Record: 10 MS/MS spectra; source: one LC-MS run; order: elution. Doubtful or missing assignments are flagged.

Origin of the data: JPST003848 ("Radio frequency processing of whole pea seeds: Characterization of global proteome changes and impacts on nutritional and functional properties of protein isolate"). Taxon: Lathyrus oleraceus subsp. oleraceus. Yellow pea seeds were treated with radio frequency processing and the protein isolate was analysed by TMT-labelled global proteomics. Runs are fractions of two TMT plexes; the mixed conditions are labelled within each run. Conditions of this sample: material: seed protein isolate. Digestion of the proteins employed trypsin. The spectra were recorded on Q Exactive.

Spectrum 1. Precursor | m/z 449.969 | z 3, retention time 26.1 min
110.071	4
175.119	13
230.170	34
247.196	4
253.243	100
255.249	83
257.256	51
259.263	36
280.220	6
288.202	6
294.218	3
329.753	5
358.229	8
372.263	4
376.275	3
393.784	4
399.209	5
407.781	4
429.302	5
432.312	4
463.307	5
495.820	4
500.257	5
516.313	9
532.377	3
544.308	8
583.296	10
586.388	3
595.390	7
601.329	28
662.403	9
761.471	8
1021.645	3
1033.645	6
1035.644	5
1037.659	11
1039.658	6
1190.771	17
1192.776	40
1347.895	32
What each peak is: y1 = 376.275, y2 = 463.307, y5 = 662.403, y6 = 761.471, b1^2 = 294.218, b3^2 = 372.263, b4^2 = 407.781, prec = 1347.895, whole tag = 230.170
Sequence: [+229.1629]-K[+229.1629]VGAASK[+229.1629] 90%
PTMs: a TMT 6/10/11-plex tag on the N-terminus, a TMT 6/10/11-plex tag on K1 and a TMT 6/10/11-plex tag on K7
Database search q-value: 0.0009
Organism: Pisum sativum
Another precursor seems to contribute: [+229.1629]-AGWGVM[+15.9949]TSHR (3+), giving y1 = 175.119, b2 = 358.229, y3 = 399.209, y4 = 500.257, b3 = 544.308, b4 = 601.329

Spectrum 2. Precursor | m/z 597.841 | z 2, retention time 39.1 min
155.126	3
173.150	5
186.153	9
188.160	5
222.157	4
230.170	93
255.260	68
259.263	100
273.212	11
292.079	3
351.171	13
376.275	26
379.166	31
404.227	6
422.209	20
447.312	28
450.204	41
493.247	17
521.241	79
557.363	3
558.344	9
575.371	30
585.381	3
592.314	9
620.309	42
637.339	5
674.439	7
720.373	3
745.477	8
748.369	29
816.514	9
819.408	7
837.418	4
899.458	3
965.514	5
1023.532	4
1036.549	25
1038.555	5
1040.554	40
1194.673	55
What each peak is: y1 = 376.275, y2 = 447.312, y3 = 575.371, y4 = 674.439, y5 = 745.477, y6 = 816.514, b1 = 379.166, b2 = 450.204, b3 = 521.241, b4 = 620.309, b5 = 748.369, b6 = 819.408, y3-H2O = 557.363, y3-NH3 = 558.344, a1 = 351.171, a2 = 422.209, a3 = 493.247, a4 = 592.314, a5 = 720.373, prec = 1194.673, whole tag = 230.170
Sequence: [+229.1629]-C[+45.9877]AAVQAK[+229.1629] 90%
Organism: Pisum sativum

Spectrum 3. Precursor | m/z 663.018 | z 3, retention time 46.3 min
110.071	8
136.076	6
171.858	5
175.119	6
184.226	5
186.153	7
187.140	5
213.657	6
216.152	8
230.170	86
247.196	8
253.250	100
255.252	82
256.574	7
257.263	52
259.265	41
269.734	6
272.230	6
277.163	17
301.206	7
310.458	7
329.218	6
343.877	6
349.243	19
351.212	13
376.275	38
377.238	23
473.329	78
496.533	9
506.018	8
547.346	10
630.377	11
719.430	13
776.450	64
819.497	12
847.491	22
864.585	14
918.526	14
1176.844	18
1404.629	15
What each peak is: y1 = 376.275, y2 = 473.329, b1 = 377.238, b3 = 547.346, b5 = 719.430, b6 = 776.450, b7 = 847.491, b8 = 918.526, b4-H2O = 630.377, a1 = 349.243, a7 = 819.497, whole tag = 230.170
Sequence: [+229.1629]-FIGTAGAASTM[+15.9949]M[+15.9949]NPK[+229.1629] 99%
PTMs: a TMT 6/10/11-plex tag on the N-terminus, oxidation on M11, oxidation on M12 and a TMT 6/10/11-plex tag on K15
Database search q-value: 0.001
Organism: Pisum sativum

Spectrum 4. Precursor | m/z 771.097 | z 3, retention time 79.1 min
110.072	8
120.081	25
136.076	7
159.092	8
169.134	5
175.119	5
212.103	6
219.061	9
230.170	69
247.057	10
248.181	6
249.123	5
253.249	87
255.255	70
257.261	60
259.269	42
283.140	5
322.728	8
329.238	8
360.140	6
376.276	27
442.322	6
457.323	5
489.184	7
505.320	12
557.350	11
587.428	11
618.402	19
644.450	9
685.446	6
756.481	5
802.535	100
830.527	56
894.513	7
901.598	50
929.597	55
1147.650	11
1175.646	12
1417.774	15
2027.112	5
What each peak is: y1 = 376.276, y2 = 505.320, y3 = 618.402, y5 = 894.513, b1 = 587.428, b2 = 644.450, b2^2 = 322.728, b3 = 830.527, b4 = 929.597, b6 = 1175.646, b8 = 1417.774, a3 = 802.535, a4 = 901.598, a6 = 1147.650, int(PC[+45.9877]-CO) = 219.061, int(PC[+45.9877]) = 247.057, int(PC[+45.9877]L) = 360.140, int(PC[+45.9877]LE) = 489.184, immonium F = 120.081, immonium W = 159.092, whole tag = 230.170
Sequence: [+229.1629]-K[+229.1629]GWVPC[+45.9877]LEFELEK[+229.1629] 90%

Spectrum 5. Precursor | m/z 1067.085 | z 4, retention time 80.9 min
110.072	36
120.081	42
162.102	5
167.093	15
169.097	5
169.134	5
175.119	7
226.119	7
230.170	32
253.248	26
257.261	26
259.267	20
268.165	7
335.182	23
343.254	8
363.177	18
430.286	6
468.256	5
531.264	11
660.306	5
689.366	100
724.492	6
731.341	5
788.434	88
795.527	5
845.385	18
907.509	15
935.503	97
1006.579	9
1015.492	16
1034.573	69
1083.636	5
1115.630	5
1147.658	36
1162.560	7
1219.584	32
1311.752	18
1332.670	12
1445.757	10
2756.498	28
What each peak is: y1 = 175.119, y4 = 531.264, y5 = 660.306, y6 = 731.341, y7 = 845.385, y9 = 1015.492, y10 = 1162.560, y11 = 1219.584, y12 = 1332.670, y13 = 1445.757, y24 = 2756.498, b1 = 343.254, b2 = 430.286, b5 = 689.366, b6 = 788.434, b7 = 935.503, b8 = 1034.573, b9 = 1147.658, a7 = 907.509, a8 = 1006.579, int(PA) = 169.097, int(PAG) = 226.119, int(PVA) = 268.165, int(PAGH) = 363.177, int(PVAVK[+229.1629]) = 724.492, int(PVAVK[+229.1629]A) = 795.527, immonium H = 110.072, immonium F = 120.081, whole tag = 230.170
Sequence: [+229.1629]-LSSGDVFVIPAGHPVAVK[+229.1629]ASSNLDLLGFGINAENNQR 99%
PTMs: a TMT 6/10/11-plex tag on the N-terminus and a TMT 6/10/11-plex tag on K18
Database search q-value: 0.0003

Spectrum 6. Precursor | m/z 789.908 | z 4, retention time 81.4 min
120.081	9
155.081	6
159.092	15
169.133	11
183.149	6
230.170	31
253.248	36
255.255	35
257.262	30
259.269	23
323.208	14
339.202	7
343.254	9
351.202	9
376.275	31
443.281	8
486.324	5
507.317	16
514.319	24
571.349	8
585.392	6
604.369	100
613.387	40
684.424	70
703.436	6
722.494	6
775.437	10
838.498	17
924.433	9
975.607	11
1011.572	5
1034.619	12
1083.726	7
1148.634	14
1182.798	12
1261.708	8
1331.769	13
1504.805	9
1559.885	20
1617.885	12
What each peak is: y1 = 376.275, y4 = 1011.572, y5 = 1148.634, y6 = 1261.708, y8 = 1504.805, y9 = 1617.885, b1 = 343.254, b3 = 571.349, b5 = 775.437, b6 = 924.433, immonium F = 120.081, whole tag = 230.170
Sequence: [+229.1629]-LPMFGC[+45.9877]VDSSQVINEIHEC[+45.9877]K[+229.1629]K[+229.1629] 90%
Organism: Pisum sativum

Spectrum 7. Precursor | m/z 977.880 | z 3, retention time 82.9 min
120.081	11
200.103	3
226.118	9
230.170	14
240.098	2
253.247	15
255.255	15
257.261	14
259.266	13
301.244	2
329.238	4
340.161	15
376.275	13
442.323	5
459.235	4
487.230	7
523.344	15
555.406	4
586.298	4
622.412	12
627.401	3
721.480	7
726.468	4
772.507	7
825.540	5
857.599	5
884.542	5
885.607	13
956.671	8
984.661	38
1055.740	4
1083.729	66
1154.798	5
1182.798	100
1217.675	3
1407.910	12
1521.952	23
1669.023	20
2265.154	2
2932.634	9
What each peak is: y1 = 376.275, b1 = 329.238, b2 = 442.323, b3 = 555.406, a1 = 301.244, whole tag = 230.170
Sequence: [+229.1629]-VLLLGLSC[+45.9877]DDLESHK[+229.1629]EWIK[+229.1629] 60%

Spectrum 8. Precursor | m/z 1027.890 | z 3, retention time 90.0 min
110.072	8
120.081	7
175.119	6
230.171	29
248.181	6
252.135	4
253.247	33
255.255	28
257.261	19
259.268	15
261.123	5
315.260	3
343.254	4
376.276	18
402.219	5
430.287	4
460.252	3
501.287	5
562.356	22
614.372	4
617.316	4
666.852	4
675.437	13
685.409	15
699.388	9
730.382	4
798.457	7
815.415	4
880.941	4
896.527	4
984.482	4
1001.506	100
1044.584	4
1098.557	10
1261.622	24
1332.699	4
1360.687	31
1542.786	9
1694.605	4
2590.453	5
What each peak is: y1 = 376.276, y2 = 562.356, y3 = 675.437, b7 = 1001.506, b8 = 1098.557, b9 = 1261.622, b10 = 1360.687, b11^2 = 730.382, b7-NH3 = 984.482, b12-H2O = 1542.786, b13-H2O^2 = 815.415, b14-H2O^2 = 880.941, a10 = 1332.699, int(PY) = 261.123, whole tag = 230.171
Sequence: [+229.1629]-RPASNMDPYVVTSMIAETTILWK[+229.1629] 90%
PTMs: a TMT 6/10/11-plex tag on the N-terminus and a TMT 6/10/11-plex tag on K23
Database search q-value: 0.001

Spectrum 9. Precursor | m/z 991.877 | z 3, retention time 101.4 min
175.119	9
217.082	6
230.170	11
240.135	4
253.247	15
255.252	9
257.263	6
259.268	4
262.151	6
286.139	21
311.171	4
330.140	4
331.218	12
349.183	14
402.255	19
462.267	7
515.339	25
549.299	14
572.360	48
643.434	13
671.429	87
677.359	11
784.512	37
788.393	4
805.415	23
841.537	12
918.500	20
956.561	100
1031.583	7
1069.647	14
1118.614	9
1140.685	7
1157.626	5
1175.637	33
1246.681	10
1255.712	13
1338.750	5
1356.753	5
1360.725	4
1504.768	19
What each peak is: y1 = 175.119, y2 = 262.151, y3 = 349.183, y4 = 462.267, y5 = 549.299, y6 = 677.359, y7 = 805.415, y8 = 918.500, y9 = 1031.583, y10 = 1118.614, y11 = 1175.637, y12 = 1246.681, y13 = 1360.725, y15 = 1504.768, b1 = 331.218, b2 = 402.255, b3 = 515.339, b4 = 572.360, b5 = 671.429, b6 = 784.512, b7 = 841.537, b8 = 956.561, b9 = 1069.647, b10 = 1140.685, b11 = 1255.712, b12 = 1356.753, y7-NH3 = 788.393, y11-H2O = 1157.626, b12-H2O = 1338.750, a5 = 643.434, int(DT) = 217.082, int(LGD) = 286.139, int(GSNA) = 330.140, whole tag = 230.170
Sequence: [+229.1629]-TAIGVLGDLADTLGSNAGSLIQQSLSSR 99%
PTMs: a TMT 6/10/11-plex tag on the N-terminus
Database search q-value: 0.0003
Organism: Pisum sativum

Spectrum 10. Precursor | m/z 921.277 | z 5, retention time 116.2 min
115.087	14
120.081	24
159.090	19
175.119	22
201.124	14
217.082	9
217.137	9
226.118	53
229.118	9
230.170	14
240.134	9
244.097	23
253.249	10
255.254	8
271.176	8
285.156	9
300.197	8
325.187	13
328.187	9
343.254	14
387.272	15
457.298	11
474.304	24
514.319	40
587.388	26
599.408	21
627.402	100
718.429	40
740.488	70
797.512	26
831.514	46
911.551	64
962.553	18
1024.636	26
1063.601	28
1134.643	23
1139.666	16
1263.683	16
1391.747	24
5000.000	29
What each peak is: y1 = 175.119, y3 = 387.272, y4 = 474.304, y5 = 587.388, y6 = 718.429, y7 = 831.514, y8 = 962.553, y9 = 1063.601, y10 = 1134.643, y11 = 1263.683, y12 = 1391.747, b1 = 343.254, b2 = 457.298, b3 = 514.319, b4 = 627.402, b5 = 740.488, b6 = 797.512, b7 = 911.551, b8 = 1024.636, b9 = 1139.666, y2-NH3 = 271.176, a4 = 599.408, int(LS) = 201.124, int(DT) = 217.082, int(PQ) = 226.118, int(ID) = 229.118, int(NGL) = 285.156, int(PQV) = 325.187, int(LVD) = 328.187, immonium F = 120.081, immonium W = 159.090, whole tag = 230.170
Sequence: [+229.1629]-INGLLGNIDANTGDPQVGWDTDQFLVDIQEATMIMLSVIR 99%
PTMs: a TMT 6/10/11-plex tag on the N-terminus
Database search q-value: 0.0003
Organism: Pisum sativum